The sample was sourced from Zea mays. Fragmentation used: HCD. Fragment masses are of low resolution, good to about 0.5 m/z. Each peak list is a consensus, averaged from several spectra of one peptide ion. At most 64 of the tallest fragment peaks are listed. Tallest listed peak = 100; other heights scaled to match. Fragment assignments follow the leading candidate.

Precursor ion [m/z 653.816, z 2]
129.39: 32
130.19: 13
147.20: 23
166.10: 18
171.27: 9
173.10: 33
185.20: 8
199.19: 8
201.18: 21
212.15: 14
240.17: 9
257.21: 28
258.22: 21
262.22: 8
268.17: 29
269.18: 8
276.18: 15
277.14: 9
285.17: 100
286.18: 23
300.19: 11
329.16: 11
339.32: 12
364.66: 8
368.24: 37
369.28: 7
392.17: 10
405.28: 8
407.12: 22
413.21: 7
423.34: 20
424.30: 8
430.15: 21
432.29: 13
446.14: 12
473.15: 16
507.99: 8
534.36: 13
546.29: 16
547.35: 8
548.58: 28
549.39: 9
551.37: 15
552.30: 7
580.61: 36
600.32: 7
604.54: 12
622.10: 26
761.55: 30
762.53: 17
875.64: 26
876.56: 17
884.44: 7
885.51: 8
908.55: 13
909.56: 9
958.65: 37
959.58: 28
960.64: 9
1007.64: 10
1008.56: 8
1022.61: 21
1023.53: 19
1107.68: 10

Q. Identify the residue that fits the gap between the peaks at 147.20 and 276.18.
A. The gap amounts to 128.98; the matching residue is glutamate (E) at residue mass 129.04.

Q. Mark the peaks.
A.
- 147.20: y1
- 257.21: a2
- 276.18: y2
- 285.17: b2
- 405.28: y3-H2O
- 423.34: y3
- 424.30: y3 iso1
- 432.29: b3
- 534.36: y4-NH3
- 546.29: b4
- 547.35: b4 iso1
- 551.37: y4
- 580.61: y9^2
- 761.55: y6
- 762.53: y6 iso1
- 875.64: y7
- 876.56: y7 iso1
- 884.44: b7
- 1022.61: y8

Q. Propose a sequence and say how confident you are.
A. FHM[+15.9949]NPIQFEK
How sure: secure, 99%

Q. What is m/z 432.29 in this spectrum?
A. Ion b3 is the peak at m/z 432.29: the first 3 residues (FHM), charge 1+.